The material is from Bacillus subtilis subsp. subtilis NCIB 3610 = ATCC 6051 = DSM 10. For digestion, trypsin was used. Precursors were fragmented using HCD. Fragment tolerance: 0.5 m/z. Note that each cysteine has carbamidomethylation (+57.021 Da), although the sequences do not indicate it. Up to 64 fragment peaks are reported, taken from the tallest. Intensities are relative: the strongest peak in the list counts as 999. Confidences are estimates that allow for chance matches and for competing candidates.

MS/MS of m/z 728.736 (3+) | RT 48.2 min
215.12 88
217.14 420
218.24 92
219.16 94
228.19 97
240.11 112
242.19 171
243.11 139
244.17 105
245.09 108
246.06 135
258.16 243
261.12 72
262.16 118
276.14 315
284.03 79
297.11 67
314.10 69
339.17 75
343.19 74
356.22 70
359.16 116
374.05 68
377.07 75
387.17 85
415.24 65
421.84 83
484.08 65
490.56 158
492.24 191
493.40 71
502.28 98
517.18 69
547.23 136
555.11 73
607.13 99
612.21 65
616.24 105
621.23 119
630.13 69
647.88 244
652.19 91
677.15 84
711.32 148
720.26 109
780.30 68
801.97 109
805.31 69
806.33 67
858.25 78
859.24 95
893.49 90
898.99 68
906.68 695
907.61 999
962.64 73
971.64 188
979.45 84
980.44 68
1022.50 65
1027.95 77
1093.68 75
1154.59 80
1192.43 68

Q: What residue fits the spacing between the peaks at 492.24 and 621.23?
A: The spacing of 128.99 matches glutamate (E), whose residue mass is 129.04.

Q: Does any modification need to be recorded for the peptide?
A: No, there is none to report.

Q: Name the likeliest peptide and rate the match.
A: MLKPLGDRVVIELVESEEK (confidence 0.99)

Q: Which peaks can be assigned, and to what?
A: 217.14 is a2, 245.09 is b2, 258.16 is y2-H2O, 276.14 is y2, 356.22 is b3-NH3, 387.17 is y3-H2O, 492.24 is y4, 493.40 is y4 isotope, 621.23 is y5, 720.26 is y6, 893.49 is b8-H2O, 906.68 is y16 2+

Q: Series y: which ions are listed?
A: y2, y4, y5, y6 and y16.

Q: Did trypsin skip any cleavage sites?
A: The missed-cleavage count is 1, with no cut after R8.

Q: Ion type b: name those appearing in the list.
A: b2.

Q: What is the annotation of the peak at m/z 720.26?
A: mz=720.26; ion=y6; description=the last 6 residues (VESEEK), charge 1+